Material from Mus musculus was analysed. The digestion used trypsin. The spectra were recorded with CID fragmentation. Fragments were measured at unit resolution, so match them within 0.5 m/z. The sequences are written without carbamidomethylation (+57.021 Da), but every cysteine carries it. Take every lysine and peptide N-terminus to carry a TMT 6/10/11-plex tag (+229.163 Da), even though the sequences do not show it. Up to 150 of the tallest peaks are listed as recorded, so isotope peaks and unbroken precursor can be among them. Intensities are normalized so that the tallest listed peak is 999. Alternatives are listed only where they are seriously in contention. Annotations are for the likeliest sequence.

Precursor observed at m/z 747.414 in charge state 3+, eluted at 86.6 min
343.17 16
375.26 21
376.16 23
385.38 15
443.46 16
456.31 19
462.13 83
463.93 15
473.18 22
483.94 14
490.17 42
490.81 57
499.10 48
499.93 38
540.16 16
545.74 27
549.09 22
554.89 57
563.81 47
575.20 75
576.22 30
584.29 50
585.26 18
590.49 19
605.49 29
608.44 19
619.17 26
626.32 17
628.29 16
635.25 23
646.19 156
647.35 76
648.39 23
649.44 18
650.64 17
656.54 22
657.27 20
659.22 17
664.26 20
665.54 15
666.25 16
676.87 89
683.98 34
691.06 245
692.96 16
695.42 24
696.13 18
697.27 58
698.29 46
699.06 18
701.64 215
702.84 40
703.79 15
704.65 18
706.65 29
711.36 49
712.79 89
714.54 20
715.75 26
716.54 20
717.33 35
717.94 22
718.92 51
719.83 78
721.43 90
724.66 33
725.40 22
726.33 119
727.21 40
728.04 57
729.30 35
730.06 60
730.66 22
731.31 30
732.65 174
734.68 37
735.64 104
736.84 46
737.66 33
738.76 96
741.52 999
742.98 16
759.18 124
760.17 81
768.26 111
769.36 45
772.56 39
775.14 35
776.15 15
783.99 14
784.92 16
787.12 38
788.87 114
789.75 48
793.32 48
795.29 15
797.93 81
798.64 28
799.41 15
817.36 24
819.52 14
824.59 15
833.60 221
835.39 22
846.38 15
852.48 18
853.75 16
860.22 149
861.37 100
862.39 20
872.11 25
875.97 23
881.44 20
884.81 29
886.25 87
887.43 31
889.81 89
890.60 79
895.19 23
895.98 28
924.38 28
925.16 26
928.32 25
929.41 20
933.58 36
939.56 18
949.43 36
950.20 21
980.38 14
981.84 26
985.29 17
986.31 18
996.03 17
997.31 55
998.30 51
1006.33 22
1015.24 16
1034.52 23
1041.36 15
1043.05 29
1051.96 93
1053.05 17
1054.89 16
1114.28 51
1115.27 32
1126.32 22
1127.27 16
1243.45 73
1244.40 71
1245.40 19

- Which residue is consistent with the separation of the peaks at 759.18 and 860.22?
  For a gap of 101.04, the match is threonine (T), with residue mass 101.05.

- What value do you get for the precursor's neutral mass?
  Mass (neutral) 2239.220 Da, computed as (m/z − 1.00728) × 3.

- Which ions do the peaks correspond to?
  462.13: y4 | 575.20: y5 | 646.19: y6 | 759.18: y7 | 860.22: y8 | 997.31: y9 | 1126.32: y10 | 584.29: b3 | 697.27: b4 | 768.26: b5 | 928.32: b6 | 1243.45: b9 | 691.06: b10²⁺ | 797.93: b12²⁺ | 833.60: b13²⁺ | 889.81: b14²⁺ | 788.87: b12-H2O²⁺ | 732.65: b11-NH3²⁺ or b11-H2O²⁺ | 576.22: y5 13C | 585.26: b3 13C | 647.35: y6 13C | 769.36: b5 13C | 861.37: y8 13C | 1127.27: y10 13C | 1244.40: b9 13C

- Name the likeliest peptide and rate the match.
  ILQLACGEEHTLALSLSR (confident, 99%)

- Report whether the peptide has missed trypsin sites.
  Missed sites: 0.